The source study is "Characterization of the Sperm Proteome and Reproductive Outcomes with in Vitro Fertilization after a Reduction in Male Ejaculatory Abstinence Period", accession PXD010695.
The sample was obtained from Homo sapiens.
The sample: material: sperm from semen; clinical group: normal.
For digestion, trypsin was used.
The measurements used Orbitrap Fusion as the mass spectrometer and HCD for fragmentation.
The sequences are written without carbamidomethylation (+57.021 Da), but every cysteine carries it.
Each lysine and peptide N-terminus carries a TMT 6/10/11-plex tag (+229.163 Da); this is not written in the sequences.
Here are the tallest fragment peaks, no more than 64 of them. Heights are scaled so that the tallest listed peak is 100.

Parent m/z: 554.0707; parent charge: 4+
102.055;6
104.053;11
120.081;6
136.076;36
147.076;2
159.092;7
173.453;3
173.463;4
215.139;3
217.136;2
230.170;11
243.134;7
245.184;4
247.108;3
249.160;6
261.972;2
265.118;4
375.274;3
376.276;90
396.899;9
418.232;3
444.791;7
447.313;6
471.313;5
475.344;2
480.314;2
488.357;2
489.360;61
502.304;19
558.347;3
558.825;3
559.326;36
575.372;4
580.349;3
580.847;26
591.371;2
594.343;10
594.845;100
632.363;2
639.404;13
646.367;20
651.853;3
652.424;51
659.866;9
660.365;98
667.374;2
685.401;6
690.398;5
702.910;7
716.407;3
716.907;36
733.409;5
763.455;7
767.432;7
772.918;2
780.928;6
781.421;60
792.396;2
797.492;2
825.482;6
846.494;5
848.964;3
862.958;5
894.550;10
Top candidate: GMLKDNAMLEYLK
Estimated confidence: confident, 99%
Modifications: only the fixed ones; Formula: C91[13C]12H172N19[15N]3O26S2; Calculated monoisotopic mass: 2212.2568 Da; Precursor mass error: -1.4 ppm; Explained intensity: 75%; Backbone bonds with an ion: 10 of 12; Protein: Ezrin (EZR, P15311); Location: 181-193; Taxon: Homo sapiens; Measured neutral mass: 2212.254 Da; Residues whose order the peaks leave open: G1-M2, L3-K4
Annotated peaks: 376.276 (y1), 489.360 (y2), 245.184 (y2 2+), 652.424 (y3), 894.550 (y5), 418.232 (b2), 444.791 (b4 2+), 502.304 (b5 2+), 559.326 (b6 2+), 594.845 (b7 2+), 660.365 (b8 2+), 716.907 (b9 2+), 781.421 (b10 2+), 862.958 (b11 2+), 763.455 (y4-H2O), 651.853 (b8-NH3 2+), 772.918 (b10-NH3 2+), 215.139 (LE-CO internal), 243.134 (LE internal), 102.055 (immonium E), 104.053 (immonium M), 136.076 (immonium Y), 230.170 (whole tag)